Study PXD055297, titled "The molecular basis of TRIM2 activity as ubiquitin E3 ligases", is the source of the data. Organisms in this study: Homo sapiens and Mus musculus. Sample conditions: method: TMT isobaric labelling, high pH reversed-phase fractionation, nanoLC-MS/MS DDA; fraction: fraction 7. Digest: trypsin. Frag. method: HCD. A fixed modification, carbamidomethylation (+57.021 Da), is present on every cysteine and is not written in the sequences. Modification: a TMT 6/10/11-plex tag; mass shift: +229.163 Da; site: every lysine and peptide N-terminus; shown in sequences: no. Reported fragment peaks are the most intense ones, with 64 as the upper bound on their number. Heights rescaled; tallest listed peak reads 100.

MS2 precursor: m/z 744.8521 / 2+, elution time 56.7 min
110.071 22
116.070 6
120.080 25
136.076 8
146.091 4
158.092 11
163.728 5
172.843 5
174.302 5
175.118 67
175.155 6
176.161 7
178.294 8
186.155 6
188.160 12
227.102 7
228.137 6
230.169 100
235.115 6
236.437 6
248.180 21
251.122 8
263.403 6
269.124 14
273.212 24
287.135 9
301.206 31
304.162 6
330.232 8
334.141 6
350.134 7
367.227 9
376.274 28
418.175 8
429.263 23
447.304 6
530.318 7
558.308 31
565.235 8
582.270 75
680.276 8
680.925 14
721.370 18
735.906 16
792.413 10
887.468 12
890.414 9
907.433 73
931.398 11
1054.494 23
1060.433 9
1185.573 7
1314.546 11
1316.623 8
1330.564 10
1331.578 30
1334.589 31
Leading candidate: AQEYADFMER
Conf.: confident
PTMs: only the fixed ones; Chemical formula: C62[13C]4H98N15[15N]O21S; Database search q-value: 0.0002; Neutral mass: 1487.690 Da; Stretches of unproven order: none
Matched peaks: 120.080 is imm. F; 136.076 is imm. Y; 158.092 is y1-NH3; 175.118 is y1; 230.169 is whole tag; 273.212 is a1; 287.135 is y2-NH3; 301.206 is b1; 304.162 is y2; 334.141 is ADF internal; 350.134 is YAD internal; 418.175 is y3-NH3; 429.263 is b2; 530.318 is a3; 558.308 is b3; 565.235 is y4-NH3; 582.270 is y4; 680.276 is y5-NH3; 721.370 is b4; 792.413 is b5; 890.414 is b6-NH3; 907.433 is b6; 931.398 is y7; 1054.494 is b7; 1060.433 is y8